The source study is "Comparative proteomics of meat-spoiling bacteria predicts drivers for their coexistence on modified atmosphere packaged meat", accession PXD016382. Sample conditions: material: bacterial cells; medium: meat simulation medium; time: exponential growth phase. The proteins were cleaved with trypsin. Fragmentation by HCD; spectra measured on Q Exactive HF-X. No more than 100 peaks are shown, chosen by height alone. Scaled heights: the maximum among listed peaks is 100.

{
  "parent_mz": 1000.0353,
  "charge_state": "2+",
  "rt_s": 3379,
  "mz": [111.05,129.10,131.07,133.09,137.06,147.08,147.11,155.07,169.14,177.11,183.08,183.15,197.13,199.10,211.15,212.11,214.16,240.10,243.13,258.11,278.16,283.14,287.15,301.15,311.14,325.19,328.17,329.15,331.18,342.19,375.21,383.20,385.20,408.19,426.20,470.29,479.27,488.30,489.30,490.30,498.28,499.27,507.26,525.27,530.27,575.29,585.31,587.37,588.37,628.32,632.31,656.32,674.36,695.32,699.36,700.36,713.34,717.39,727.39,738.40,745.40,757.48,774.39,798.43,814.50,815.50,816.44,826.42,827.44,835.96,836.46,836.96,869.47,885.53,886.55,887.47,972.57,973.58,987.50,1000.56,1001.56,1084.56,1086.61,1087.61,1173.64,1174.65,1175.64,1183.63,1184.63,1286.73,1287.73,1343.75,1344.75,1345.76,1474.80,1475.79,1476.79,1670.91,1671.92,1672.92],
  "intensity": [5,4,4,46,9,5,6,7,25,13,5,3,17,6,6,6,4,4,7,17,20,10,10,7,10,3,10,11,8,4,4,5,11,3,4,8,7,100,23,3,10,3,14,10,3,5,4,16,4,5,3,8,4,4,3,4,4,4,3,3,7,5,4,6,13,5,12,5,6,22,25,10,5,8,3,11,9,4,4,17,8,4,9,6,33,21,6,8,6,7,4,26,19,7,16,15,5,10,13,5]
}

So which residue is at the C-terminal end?
The residue is lysine (K).

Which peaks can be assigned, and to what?
147.11	y1 +K
278.16	y2 +M
488.30	y4 +PI
587.37	y5 +V
814.50	y8 +GGI
885.53	y9 +A
972.57	y10 +S
1086.61	y11 +N
1173.64	y12 +S
1286.73	y13 +I
1343.75	y14 +G
1474.80	y15 +M
1670.91	y17 +PV
835.96	y17++
258.11	b3 +EAG
329.15	b4 +A
426.20	b5 +P
525.27	b6 +V
656.32	b7 +M
713.34	b8 +G
826.42	b9 +I
129.10	y1-H2O
470.29	y4-H2O
827.44	y17-NH3++
183.08	b2-H2O
240.10	b3-H2O
311.14	b4-H2O
408.19	b5-H2O
507.26	b6-H2O
695.32	b8-H2O
301.15	a4
628.32	a7
798.43	a9
169.14	int. PV-CO
183.15	int. PI-CO
197.13	int. PV
211.15	int. PI
325.19	int. GAPV
328.17	int. PVM
342.19	int. PIM
385.20	int. PVMG
498.28	int. PVMGI
489.30	y4 13C
490.30	y4 13C2
588.37	y5 13C
815.50	y8 13C
836.46	y17++ 13C
836.96	y17++ 13C2
973.58	y10 13C
1087.61	y11 13C
1174.65	y12 13C
1175.64	y12 13C2
1287.73	y13 13C
1344.75	y14 13C
1345.76	y14 13C2
1475.79	y15 13C
1476.79	y15 13C2
1671.92	y17 13C
1672.92	y17 13C2

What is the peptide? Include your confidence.
EAGAPVMGISNSAGGIVPIMK
Estimated confidence: 99%